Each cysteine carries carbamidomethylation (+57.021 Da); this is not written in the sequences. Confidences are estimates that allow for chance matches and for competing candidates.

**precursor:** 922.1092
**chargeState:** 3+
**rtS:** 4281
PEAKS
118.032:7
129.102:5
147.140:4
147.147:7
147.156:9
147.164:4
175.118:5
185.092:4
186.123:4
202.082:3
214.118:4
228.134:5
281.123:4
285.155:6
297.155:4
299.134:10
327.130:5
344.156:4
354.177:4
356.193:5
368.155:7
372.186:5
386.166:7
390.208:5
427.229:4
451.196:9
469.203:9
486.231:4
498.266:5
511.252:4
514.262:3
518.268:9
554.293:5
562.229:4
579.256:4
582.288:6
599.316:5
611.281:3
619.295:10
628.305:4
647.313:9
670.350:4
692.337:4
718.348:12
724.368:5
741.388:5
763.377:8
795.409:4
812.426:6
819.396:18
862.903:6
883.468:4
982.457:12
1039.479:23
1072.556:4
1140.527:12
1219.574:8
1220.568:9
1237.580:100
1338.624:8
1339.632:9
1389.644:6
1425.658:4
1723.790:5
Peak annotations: 1237.580 y11, 1039.479 y9, 819.396 y7, 718.348 y6, 1140.527 y10, 982.457 y8, 619.295 y11++, 299.134 internal PSN, 1339.632 y12 iso1, 518.268 y4, 647.313 y5, 1220.568 y11-H2O iso1, 1338.624 y12, 1219.574 y11-H2O, 386.166 internal EQQ, 368.155 internal EQQ-H2O, 812.426 b10, 285.155 internal AAAA, 582.288 b7-NH3, 741.388 b9, 599.316 b7, 175.118 y1, 228.134 b2, 390.208 y3, 1723.790 y16, 724.368 b9-NH3, 1425.658 y13, 281.123 internal PSN-H2O, 297.155 b3-H2O, 214.118 internal AAA, 344.156 internal QQS, 883.468 b11, 185.092 internal SP, 511.252 b6-NH3, 670.350 b8, 202.082 internal NS
Putative peptide: LNSAAAAAAAAASPSNSTPTGYTAEQQSR
Certainty: very high
Mods: none
Chemical formula: C113H182N36O45
Explained intensity: 71%
Bonds covered: 19 of 28
From protein: Inhibitory regulator protein IRA2 (IRA2, P19158)
Position in protein: 517-545
Taxon: Saccharomyces cerevisiae
Order taken from the database: L1-N2, S3-A7, A12-S13, P14-N16, Q27-S28

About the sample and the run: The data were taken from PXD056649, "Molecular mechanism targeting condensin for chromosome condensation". Sample organism: Saccharomyces cerevisiae. Recorded for this sample: material: recombinant full-length Sgo1 with condensin holo-complex; treatment: BS3 crosslinking; extract: gel band, GluC then trypsin digest. The proteins were cleaved with trypsin. Tandem mass spectra were obtained on Orbitrap Fusion Lumos.